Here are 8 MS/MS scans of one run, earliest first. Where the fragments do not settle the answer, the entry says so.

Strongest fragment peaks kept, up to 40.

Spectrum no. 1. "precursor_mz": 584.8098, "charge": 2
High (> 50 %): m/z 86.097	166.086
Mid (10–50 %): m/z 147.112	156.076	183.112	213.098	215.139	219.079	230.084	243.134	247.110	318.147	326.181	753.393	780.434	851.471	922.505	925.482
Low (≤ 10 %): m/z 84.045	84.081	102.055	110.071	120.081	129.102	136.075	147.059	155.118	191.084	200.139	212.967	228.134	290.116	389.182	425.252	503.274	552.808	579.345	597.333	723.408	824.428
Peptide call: IETAC[+71.0371]FATIK picked at isotope +1
Reliability: fairly confident, 90%
Could also be: -
Peaks accounted for: y1+ 147.112 | y5+ 579.345 | y6+ 753.393 | y7+ 824.428 | y8+ 925.482 | b2+ 243.134 | y1-H2O+ 129.102 | a2+ 215.139 | imm(E-H2O) 84.045 | imm(K-NH3) 84.081 | imm(L/I) 86.097 | imm(E) 102.055 | imm(F) 120.081

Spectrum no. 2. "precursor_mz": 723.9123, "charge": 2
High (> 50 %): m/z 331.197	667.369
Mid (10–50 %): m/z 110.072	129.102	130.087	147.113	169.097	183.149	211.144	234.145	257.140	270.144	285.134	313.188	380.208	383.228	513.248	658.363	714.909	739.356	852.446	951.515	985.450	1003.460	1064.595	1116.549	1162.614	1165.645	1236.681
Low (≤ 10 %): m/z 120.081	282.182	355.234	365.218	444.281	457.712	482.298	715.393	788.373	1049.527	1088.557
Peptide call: IPATIVLPEGTSVK with a sodium ion in place of a proton (+21.982 Da) (unlocalised)
Reliability: fairly confident, 90%
Could also be: -
Peaks accounted for: y1+ 147.113 | y7+ 739.356 | y8+ 852.446 | y9+ 951.515 | y10+ 1064.595 | y11+ 1165.645 | y12+ 1236.681 | y13++ 667.369 | b2+ 211.144 | b3+ 282.182 | b4+ 383.228 | y1-H2O+ 129.102 | y1-NH3+ 130.087 | y13-H2O++ 658.363 | b4-H2O+ 365.218 | a2+ 183.149 | a4+ 355.234 | prec-H2O++ 714.909 | prec-NH3++ 715.393 | int PA 169.097 | int PAT 270.144 | int PATIV 482.298

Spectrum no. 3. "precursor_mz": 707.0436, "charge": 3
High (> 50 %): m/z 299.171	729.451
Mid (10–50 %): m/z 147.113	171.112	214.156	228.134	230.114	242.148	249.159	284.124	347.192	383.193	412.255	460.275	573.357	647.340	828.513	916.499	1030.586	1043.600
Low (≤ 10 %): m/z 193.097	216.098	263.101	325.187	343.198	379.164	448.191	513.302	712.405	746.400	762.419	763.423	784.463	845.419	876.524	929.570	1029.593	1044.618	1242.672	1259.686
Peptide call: AVQLTQAM[+15.9949]DTNTVGVLLAEK picked at isotope +1
Reliability: confident, 99%
Could also be: -
Peaks accounted for: y1+ 147.113 | y3+ 347.192 | y4+ 460.275 | y5+ 573.357 | y7+ 729.451 | y8+ 828.513 | y9+ 929.570 | y10+ 1043.600 | y12+ 1259.686 | b2+ 171.112 | b3+ 299.171 | b4+ 412.255 | b5+ 513.302 | b7+ 712.405 | y12-NH3+ 1242.672 | y16-NH3++ 845.419 | int QL-CO 214.156 | int TN 216.098 | int VQ 228.134 | int TQ 230.114 | int QL 242.148 | int QLT-H2O 325.187 | int QLT 343.198

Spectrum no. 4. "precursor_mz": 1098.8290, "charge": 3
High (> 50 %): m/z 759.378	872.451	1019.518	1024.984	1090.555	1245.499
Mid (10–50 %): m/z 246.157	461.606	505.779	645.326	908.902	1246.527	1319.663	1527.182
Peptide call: QTASPTEEDRMPPYDEQTQAFINAAQEAR
Reliability: fairly confident, 90%
Could also be: -
Peaks accounted for: y2+ 246.157 | y6+ 645.326 | y8+ 872.451 | y9+ 1019.518 | y10+ 1090.555 | y12+ 1319.663 | y18++ 1024.984 | b11+ 1246.527

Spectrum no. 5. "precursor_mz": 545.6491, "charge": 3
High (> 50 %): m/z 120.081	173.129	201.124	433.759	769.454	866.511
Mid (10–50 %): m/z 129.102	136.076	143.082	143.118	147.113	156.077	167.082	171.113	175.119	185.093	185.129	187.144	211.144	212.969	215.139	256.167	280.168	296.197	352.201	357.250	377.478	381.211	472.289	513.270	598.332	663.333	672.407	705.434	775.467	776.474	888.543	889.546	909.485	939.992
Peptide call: AALPSLTNPPSLSPIR picked at isotope +1
Reliability: fairly confident, 90%
Could also be: -
Peaks accounted for: y1+ 175.119 | y4+ 472.289 | y6+ 672.407 | y7+ 769.454 | y8+ 866.511 | y8++ 433.759 | b2+ 143.082 | b3+ 256.167 | int PSLTN 513.270

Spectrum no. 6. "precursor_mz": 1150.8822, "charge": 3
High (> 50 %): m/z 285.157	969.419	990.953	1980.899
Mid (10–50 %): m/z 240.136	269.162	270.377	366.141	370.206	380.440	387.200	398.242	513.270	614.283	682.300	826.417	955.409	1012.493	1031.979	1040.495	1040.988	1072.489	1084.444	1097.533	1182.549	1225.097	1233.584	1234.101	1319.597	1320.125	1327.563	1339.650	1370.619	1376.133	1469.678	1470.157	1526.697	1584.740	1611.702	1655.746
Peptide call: VANLN[+0.9840]GELGDSWIVPLDNLTKDDPEEEDTHL picked at isotope +1
Reliability: fairly confident, 90%
Could also be: -
Peaks accounted for: y2+ 269.162 | y3+ 370.206 | y5+ 614.283 | y8+ 969.419 | y9+ 1084.444 | y11+ 1327.563 | y14+ 1655.746 | y17+ 1980.899 | y17++ 990.953 | y18++ 1040.495 | y21++ 1233.584 | y23++ 1319.597 | y24++ 1376.133 | y27++ 1526.697 | b3+ 285.157 | b4+ 398.242 | b5+ 513.270 | y18-NH3++ 1031.979 | y21-NH3++ 1225.097 | b7-NH3+ 682.300 | int SWI 387.200 | y18++ isotope 1040.988

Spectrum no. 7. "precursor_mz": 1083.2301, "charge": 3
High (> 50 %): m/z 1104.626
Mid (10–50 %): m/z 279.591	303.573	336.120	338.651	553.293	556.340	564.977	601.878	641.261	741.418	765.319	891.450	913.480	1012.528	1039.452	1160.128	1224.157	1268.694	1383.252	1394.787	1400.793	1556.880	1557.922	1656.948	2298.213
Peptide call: YGDFGTAAQQPDGLAVVGVFLKVGDANPALQK picked at isotope +1
Reliability: leaning, 65%
Could also be: YGDFGTAAQQ[+0.9840]PDGLAVVGVFLKVGDANPALQK (doubtful, 10%); YGDFGTAAQ[+0.9840]QPDGLAVVGVFLKVGDANPALQK (doubtful, 10%)
Peaks accounted for, assuming the first: y5+ 556.340 | y7+ 741.418 | y9+ 913.480 | y10+ 1012.528 | y13+ 1400.793 | y15+ 1556.880 | y22++ 1104.626 | b3+ 336.120 | b6+ 641.261 | b10+ 1039.452 | y23-NH3++ 1160.128 | y24-NH3++ 1224.157 | b8-H2O+ 765.319

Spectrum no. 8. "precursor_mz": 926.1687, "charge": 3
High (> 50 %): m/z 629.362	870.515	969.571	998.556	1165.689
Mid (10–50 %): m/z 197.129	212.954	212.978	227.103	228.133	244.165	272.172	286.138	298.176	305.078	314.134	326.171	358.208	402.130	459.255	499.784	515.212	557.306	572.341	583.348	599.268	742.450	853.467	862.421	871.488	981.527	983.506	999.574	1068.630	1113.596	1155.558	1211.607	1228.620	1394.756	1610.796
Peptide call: GIDPESPLFQAILDNPVVQLGLTNPK picked at isotope +1
Reliability: confident, 99%
Could also be: -
Peaks accounted for: y2+ 244.165 | y3+ 358.208 | y4+ 459.255 | y5+ 572.341 | y6+ 629.362 | y7+ 742.450 | y8+ 870.515 | y9+ 969.571 | y10+ 1068.630 | y11+ 1165.689 | y11++ 583.348 | y13+ 1394.756 | b3+ 286.138 | b6+ 599.268 | b11+ 1155.558 | b15+ 1610.796 | y8-NH3+ 853.467 | int PV 197.129 | int PE 227.103 | int VQ 228.133 | int SPL 298.176 | int PES 314.134 | int IDP 326.171 | int PLFQA 557.306

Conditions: Sampled organism(s): Bos taurus. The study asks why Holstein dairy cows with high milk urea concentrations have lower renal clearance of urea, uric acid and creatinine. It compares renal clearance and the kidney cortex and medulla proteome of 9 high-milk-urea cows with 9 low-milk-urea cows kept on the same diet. Sample details: strain: German Holstein; material: kidney cortex and medulla; medium: total mixed ration, 15% crude protein. Protease for the digest: trypsin. Spectra from Q Exactive HF.